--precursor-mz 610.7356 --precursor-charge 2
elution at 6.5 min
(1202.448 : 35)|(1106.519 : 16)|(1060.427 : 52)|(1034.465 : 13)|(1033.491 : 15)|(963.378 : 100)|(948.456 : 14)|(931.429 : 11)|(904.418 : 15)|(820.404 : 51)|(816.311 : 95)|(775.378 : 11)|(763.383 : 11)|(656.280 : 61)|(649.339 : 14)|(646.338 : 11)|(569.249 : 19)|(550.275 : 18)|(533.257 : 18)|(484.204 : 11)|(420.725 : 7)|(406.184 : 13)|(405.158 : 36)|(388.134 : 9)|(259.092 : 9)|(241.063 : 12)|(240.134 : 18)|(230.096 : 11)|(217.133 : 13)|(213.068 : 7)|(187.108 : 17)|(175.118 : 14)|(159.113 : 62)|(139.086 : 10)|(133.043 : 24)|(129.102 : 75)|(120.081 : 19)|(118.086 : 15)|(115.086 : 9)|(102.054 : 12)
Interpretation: C(cam)PFC(cam)SYAC(cam)R
Confidence: confident
Chemical formula: C50H73N15O15S3
Monoisotopic mass: 1219.4573 Da
Precursor error: -0.5 ppm
Share of listed intensity explained: 45%
Precursor neutral mass: 1219.457 Da
Order taken from the database: A7-C8
What each peak is: 963.378: y7; 816.311: y6; 656.280: y5; 1060.427: y8; 405.158: b3; 133.043: a1; 120.081: F immonium; 569.249: y4; 175.118: y1; 406.184: y3; 230.096: a2

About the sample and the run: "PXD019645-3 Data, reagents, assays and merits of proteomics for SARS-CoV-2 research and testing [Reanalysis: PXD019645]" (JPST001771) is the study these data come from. Cell lysates digested, peptides fractionated into many fractions (possibly stable isotope labelled), analysed by LC-MS/MS on an Orbitrap Fusion Lumos; reanalysed with MaxQuant. Sample details: material: cells. The peptides come from proteins digested with trypsin. Spectra were acquired on Orbitrap Fusion Lumos.